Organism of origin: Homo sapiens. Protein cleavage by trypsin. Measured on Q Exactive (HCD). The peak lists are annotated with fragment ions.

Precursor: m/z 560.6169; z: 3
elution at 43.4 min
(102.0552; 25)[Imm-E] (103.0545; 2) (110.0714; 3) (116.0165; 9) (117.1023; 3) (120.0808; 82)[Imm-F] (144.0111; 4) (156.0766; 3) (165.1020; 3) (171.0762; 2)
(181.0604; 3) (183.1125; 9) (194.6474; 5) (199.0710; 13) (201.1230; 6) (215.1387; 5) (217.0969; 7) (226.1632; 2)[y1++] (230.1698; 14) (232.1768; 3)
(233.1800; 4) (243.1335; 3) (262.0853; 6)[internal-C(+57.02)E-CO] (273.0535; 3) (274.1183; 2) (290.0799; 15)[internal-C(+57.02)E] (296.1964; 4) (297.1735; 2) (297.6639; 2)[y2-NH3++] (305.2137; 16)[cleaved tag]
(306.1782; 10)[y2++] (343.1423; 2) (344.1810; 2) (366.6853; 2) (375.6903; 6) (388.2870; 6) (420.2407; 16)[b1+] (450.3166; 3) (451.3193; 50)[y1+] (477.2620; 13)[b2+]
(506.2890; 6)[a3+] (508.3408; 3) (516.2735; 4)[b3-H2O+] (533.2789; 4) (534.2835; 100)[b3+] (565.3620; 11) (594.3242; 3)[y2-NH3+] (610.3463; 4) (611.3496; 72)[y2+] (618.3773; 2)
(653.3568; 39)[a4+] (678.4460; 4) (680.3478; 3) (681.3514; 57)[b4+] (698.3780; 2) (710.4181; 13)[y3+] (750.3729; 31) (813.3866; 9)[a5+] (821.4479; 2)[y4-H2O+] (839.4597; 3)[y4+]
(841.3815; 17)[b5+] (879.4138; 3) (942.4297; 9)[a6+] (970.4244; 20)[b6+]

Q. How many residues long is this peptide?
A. Length: 9 residues.

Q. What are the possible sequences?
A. (+304.21)-DGGFC(+57.02)EVC(+57.02)K(+304.21) (99%)

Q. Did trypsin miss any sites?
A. Zero missed sites.